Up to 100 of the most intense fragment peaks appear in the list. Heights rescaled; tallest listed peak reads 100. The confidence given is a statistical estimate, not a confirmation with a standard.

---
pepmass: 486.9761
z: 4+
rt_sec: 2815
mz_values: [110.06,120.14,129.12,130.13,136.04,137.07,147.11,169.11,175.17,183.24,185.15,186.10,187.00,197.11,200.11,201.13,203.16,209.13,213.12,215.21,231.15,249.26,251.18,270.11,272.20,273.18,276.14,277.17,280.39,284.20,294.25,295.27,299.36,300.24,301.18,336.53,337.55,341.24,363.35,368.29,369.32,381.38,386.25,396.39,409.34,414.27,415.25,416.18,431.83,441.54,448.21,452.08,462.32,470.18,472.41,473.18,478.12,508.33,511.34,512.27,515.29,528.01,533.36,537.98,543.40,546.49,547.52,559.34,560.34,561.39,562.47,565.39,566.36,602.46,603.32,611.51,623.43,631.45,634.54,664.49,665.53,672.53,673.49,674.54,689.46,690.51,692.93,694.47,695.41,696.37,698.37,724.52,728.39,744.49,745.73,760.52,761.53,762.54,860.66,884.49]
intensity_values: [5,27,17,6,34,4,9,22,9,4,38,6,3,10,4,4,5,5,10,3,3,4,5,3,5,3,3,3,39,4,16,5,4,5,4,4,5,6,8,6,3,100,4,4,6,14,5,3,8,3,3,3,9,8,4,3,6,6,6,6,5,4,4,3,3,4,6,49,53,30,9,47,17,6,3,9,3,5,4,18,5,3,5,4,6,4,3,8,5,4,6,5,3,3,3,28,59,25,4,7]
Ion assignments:
y1+ 147.11
y2+ 294.25
y3+ 409.34
y4+ 508.33
y5+ 623.43
y7+ 884.49
b3+ 299.36
b4+ 414.27
y1-H2O+ 129.12
y10++ or b10++ 611.51
imm. H 110.06
imm. F 120.14
imm. Y 136.04
b4+ M+1 415.25
Suggested sequence: KVADFYEAHC(cam)TDVDFK
Confidence: near certain, 98%
Alternatives: none
Modified residues: carbamidomethylation on C10
Formula: C87H125N21O28S
Mass error: +1.5 ppm
Intensity explained: 16%
Backbone bonds with an ion: 8 of 15
Taxon: Toxoplasma gondii
Neutral mass: 1943.875 Da
Stretches of unproven order: K1-A3, F5-H9, C10-T11

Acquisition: Taxonomy: Toxoplasma gondii. Digestion: trypsin. Data acquired on Orbitrap Eclipse. Fragment masses are of low resolution, good to about 0.5 m/z.